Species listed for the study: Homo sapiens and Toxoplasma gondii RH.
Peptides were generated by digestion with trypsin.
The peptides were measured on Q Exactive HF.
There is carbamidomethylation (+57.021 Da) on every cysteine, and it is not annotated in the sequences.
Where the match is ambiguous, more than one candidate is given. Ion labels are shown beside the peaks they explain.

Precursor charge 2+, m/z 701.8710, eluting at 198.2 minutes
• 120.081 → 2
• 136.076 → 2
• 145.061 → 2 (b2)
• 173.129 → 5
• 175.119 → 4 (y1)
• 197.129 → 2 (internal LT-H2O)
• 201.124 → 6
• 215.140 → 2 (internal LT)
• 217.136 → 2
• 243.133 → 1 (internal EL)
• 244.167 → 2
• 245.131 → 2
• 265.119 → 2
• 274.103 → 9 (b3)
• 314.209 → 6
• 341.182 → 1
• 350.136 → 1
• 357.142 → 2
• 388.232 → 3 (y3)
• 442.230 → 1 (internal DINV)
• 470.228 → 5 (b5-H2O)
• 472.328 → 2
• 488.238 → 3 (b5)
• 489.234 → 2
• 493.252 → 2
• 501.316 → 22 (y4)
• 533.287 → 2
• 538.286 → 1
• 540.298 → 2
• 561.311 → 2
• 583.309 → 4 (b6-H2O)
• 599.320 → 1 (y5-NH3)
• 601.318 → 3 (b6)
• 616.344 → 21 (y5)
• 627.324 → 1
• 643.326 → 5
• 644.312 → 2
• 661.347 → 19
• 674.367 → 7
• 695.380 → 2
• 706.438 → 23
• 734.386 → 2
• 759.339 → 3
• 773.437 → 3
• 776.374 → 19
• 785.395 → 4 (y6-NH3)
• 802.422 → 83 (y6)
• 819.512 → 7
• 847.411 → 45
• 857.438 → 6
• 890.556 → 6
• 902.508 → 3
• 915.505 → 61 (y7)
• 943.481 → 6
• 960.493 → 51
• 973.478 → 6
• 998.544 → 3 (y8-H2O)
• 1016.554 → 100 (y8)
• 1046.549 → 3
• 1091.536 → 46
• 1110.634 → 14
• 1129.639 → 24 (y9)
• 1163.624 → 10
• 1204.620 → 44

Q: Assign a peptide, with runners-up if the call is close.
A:
* SGELTLWDINVR (prob. 0.99)

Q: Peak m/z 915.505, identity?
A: That peak, m/z 915.505, is y7: the last 7 residues (LWDINVR), charge 1+.

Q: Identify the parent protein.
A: WD domain, G-beta repeat-containing protein (TGRH88_002310, A0A7J6KE73, Toxoplasma gondii), residues 315 to 326.